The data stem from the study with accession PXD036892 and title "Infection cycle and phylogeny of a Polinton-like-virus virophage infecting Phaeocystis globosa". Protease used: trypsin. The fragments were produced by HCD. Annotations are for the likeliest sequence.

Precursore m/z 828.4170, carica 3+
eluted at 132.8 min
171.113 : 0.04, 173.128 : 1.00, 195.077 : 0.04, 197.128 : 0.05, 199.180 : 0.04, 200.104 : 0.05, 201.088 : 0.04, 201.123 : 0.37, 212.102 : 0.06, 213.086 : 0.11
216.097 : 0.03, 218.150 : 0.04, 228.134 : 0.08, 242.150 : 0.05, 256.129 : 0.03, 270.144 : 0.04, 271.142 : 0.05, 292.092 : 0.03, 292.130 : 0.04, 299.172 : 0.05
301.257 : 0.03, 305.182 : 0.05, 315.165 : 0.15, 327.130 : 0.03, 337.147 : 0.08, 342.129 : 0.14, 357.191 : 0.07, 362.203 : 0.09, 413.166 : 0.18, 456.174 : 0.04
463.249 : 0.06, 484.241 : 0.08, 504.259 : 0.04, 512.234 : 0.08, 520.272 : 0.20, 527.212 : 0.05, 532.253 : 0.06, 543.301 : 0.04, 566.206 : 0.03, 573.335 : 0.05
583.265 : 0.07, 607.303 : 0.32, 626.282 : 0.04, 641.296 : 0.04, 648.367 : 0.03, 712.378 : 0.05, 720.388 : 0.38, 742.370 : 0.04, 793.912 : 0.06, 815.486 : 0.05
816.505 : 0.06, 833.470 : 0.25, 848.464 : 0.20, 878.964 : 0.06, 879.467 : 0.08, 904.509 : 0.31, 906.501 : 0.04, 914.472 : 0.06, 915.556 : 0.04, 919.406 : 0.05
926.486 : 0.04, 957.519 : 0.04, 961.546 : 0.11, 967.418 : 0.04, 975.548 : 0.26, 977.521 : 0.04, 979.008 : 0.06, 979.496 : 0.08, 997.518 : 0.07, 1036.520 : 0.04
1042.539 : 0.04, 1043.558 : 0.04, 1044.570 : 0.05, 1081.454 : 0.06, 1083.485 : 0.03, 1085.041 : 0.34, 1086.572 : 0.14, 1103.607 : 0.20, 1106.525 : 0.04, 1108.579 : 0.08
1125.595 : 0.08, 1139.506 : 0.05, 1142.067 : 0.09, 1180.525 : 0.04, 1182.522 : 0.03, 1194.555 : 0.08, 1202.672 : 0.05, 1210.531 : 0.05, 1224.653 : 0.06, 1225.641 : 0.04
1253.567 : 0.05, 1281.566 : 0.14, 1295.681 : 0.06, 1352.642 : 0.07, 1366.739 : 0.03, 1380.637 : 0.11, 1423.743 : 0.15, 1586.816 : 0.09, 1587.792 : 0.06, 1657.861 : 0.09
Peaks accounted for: none
Interpretation: unassigned
Observed mass: 2482.229 Da